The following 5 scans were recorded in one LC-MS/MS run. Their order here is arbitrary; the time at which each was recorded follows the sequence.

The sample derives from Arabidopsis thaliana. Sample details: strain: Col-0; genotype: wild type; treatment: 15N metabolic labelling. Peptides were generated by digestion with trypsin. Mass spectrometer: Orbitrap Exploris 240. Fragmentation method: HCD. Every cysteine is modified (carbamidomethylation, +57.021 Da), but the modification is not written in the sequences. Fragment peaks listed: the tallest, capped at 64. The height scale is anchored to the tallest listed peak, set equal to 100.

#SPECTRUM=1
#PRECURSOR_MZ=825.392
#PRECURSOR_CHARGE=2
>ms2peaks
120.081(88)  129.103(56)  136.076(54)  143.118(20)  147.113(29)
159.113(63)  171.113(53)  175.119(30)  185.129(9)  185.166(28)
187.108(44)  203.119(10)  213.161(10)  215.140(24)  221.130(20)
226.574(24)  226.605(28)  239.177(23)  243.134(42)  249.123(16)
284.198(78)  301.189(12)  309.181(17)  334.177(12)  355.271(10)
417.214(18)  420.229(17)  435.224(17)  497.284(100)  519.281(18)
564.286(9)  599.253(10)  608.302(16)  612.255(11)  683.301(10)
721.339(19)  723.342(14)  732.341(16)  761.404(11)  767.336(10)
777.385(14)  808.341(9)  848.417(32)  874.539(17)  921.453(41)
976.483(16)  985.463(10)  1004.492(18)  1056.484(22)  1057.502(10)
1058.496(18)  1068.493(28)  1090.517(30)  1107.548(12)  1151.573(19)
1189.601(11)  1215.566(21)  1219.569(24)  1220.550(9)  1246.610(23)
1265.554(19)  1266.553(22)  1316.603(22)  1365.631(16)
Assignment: SVFTFM[+15.9949]SLSDDEKK
Confidence: 99%
Close rivals: none in contention
Assignments: 120.08: immonium F, 159.11: a2, 129.10: y1-H2O, 187.11: b2, 921.45: y8, 147.11: y1, 1068.49: y9, 1316.60: y11, 1215.57: y10, 721.34: y6, 519.28: y4, 417.21: b4-H2O, 1004.49: y9-CH4SO, 435.22: b4, 732.34: y12 2+, 723.34: y12-H2O 2+, 334.18: b3, 564.29: b5-H2O
RT (min): 37.7

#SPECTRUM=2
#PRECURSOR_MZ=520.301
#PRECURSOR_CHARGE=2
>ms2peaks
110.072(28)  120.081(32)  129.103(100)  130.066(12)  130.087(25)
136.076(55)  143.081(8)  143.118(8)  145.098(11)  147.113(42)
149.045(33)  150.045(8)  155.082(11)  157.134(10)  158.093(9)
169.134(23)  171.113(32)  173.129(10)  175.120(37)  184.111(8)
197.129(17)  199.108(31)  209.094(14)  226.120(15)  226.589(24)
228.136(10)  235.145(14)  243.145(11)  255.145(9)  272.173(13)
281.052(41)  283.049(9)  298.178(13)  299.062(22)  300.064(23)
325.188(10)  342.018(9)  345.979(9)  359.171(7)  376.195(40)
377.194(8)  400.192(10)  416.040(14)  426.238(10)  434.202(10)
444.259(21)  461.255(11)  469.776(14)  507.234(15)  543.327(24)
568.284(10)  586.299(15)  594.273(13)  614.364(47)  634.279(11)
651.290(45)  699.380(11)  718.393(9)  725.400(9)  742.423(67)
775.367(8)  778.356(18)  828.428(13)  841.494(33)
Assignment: TPVQAVATPR
Confidence: 99%
Close rivals: none in contention
Assignments: 742.42: y7, 614.36: y6, 175.12: y1, 841.49: y8, 171.11: a2, 199.11: b2, 543.33: y5, 444.26: y4, 469.78: y9 2+, 298.18: b3, 272.17: y2, 325.19: int PVQ, 426.24: b4, 158.09: y1-NH3, 255.15: y2-NH3, 725.40: y7-NH3
Probably co-isolated: NKPGGFSSMGSMGSGR/3 at m/z 519.57, with 243.15: b2, 376.20: y4, 507.23: y5, 594.27: y6, 651.29: y7
RT (min): 20.7

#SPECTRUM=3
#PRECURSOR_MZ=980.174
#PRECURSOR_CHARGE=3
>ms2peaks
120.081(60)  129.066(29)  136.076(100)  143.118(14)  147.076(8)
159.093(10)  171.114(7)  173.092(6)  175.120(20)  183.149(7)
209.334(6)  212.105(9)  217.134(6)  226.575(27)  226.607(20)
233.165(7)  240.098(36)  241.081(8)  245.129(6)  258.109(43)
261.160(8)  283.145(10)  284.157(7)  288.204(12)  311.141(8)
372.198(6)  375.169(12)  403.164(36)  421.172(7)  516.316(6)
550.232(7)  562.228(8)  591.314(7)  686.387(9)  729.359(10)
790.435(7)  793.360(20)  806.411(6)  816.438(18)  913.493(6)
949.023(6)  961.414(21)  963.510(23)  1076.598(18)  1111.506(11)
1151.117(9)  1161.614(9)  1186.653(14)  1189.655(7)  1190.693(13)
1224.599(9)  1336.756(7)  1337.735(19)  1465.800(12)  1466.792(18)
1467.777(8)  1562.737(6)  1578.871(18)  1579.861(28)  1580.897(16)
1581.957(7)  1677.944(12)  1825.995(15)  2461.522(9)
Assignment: EQYFASSSTLFVIEFILFHYVEIR
Confidence: 99%
Close rivals: none in contention
Assignments: 136.08: immonium Y, 120.08: immonium F, 258.11: b2, 403.16: b3-H2O, 240.10: b2-H2O, 1579.86: y12 iso1, 963.51: y7, 175.12: y1, 1466.79: y11 iso1, 1578.87: y12, 1076.60: y8, 816.44: y6, 1465.80: y11, 1677.94: y13, 288.20: y2, 283.15: int YF-CO, 261.16: int LF, 311.14: int YF, 241.08: b2-NH3, 421.17: b3, 1336.76: y10, 233.17: int LF-CO, 550.23: b4-H2O, 516.32: y4
RT (min): 107.5

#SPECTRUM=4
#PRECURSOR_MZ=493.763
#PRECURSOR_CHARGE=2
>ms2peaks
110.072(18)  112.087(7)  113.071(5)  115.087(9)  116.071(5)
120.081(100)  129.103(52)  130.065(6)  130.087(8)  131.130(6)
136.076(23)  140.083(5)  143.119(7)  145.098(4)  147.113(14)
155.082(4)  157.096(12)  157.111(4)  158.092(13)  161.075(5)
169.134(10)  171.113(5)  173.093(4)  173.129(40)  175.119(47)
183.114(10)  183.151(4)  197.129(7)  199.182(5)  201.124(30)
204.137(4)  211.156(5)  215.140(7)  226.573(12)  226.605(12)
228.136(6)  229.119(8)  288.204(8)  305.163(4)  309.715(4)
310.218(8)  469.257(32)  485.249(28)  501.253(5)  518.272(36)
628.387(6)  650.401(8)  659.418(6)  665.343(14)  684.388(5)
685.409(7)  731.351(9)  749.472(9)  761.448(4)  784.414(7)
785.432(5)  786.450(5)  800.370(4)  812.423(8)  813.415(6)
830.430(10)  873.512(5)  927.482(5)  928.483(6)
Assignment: RVFDFFR
Confidence: 99%
Close rivals: none in contention
Assignments: 120.08: immonium F, 175.12: y1, 518.27: b4, 469.26: y3, 485.25: parent-NH3 2+, 665.34: b5, 158.09: y1-NH3, 830.43: y6, 731.35: y5, 812.42: b6, 112.09: immonium R-NH3, 784.41: a6, 501.25: b4-NH3, 305.16: y2-NH3
RT (min): 39.4

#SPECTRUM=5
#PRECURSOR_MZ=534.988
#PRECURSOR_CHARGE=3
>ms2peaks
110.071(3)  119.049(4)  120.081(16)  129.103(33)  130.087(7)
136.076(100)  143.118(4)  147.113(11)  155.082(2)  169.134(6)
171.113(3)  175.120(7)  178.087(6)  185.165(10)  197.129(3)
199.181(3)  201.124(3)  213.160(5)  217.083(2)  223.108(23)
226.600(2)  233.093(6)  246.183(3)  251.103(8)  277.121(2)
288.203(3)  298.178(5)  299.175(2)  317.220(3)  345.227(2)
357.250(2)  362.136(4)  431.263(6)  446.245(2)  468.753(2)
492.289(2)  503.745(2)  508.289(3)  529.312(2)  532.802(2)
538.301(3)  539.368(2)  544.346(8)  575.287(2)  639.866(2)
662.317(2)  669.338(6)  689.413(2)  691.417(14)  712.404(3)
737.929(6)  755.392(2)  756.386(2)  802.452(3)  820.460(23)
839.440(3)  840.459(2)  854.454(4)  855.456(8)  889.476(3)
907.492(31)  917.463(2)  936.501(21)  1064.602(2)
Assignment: KPVTLKPGIMSYLR
Confidence: 99%
Close rivals: none in contention
Assignments: 136.08: immonium Y, 936.50: y8, 175.12: y1, 737.93: y13 2+, 669.34: y5, 298.18: int PVT, 538.30: y4, 839.44: y7, 288.20: y2, 468.75: y8 2+, 639.87: y11 2+, 1064.60: y9, 529.31: parent-NH3 3+, 532.80: y9 2+, 492.29: y13 3+
Probably co-isolated: YSEFLNAVK/2 at m/z 535.78, with 147.11: y1, 246.18: y2, 251.10: b2, 317.22: y3, 431.26: y4, 544.35: y5, 691.42: y6, 820.46: y7, 907.49: y8
RT (min): 34.1